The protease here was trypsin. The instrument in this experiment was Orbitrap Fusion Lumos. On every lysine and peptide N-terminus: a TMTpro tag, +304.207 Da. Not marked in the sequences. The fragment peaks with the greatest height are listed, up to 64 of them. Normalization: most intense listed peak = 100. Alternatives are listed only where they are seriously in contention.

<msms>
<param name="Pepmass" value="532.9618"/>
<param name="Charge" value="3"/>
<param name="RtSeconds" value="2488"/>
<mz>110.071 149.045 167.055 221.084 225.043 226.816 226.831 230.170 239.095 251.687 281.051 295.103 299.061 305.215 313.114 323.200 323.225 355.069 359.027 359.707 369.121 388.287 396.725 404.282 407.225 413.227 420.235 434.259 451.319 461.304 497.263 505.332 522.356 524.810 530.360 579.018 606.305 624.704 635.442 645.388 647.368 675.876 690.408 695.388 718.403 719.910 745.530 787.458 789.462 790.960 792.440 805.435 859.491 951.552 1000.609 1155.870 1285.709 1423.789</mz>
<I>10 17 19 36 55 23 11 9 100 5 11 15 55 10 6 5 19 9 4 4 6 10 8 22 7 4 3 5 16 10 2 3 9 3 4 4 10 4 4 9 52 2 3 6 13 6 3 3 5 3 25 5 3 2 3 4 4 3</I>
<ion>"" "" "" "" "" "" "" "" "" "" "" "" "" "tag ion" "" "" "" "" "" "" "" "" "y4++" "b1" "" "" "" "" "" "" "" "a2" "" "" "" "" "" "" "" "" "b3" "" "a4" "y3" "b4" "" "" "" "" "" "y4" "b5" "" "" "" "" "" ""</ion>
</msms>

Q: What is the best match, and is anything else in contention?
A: VENASPKDE - very strong, 98%

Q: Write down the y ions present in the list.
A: y3 and y4.

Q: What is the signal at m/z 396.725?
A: The peak at m/z 396.725 is assigned to y4++, which represents the last 4 residues (PKDE), charge 2+.